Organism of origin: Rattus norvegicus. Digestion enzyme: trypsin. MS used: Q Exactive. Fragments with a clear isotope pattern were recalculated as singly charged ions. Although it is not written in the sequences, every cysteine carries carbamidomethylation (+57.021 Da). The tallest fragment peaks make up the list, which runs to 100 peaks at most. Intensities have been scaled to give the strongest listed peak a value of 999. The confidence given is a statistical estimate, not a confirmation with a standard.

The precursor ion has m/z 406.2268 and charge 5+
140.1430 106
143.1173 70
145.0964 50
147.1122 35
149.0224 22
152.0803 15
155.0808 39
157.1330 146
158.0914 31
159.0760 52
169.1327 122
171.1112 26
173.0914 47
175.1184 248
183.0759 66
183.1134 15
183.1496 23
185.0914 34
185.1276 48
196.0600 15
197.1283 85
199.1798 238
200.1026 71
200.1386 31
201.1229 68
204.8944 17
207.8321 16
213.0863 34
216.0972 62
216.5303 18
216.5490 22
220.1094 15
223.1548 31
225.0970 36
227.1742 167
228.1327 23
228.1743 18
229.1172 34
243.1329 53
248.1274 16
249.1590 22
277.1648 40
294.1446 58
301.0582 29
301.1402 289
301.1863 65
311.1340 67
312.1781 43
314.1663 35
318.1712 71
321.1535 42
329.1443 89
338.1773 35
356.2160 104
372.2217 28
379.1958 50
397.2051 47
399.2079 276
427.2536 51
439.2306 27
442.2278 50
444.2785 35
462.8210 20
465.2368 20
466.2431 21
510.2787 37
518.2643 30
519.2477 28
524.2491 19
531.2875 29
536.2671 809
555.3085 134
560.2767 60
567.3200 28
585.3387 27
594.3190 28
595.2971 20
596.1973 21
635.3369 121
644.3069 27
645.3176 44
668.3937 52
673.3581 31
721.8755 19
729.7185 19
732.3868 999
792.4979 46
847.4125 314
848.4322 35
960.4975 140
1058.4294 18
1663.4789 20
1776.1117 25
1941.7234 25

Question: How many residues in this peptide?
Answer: The peptide is 19 residues long.

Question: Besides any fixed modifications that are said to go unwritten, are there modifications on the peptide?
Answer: No, there is none to report.

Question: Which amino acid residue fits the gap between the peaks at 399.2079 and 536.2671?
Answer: The residue matching the gap of 137.0592 is histidine (H), residue mass 137.0589.

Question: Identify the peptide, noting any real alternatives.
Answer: LLEAQIATGGIIDPVHSHR
Confidence in the match: 99%
Could also be: none found

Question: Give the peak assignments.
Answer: 143.12 -> int(GI-CO); 145.10 -> int(AT-CO); 155.08 -> int(AT-H2O); 157.13 -> int(IA-CO); 158.09 -> y(1)-NH3; 159.08 -> int(TG); 169.13 -> int(PV-CO); 171.11 -> int(GI); 173.09 -> int(AT); 175.12 -> y(1); 185.09 -> int(DP-CO); 185.13 -> int(IA); 197.13 -> int(PV); 199.18 -> a(2); 200.10 -> int(AQ); 201.12 -> int(ID-CO); 213.09 -> int(DP); 216.10 -> int(TGG); 225.10 -> int(HS); 227.17 -> b(2); 228.13 -> int(GGI); 229.12 -> int(ID); 243.13 -> int(LE); 311.13 -> int(EAQ-H2O); 312.18 -> y(2); 318.17 -> y(5)^2+; 329.14 -> int(EAQ); 356.22 -> b(3); 399.21 -> y(3); 427.25 -> b(4); 442.23 -> int(LEAQ); 536.27 -> y(4); 555.31 -> b(5); 594.32 -> y(11)^2+; 635.34 -> y(5); 668.39 -> b(6); 732.39 -> y(6); 847.41 -> y(7); 960.50 -> y(8)

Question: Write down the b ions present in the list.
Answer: b2, b3, b4, b5 and b6.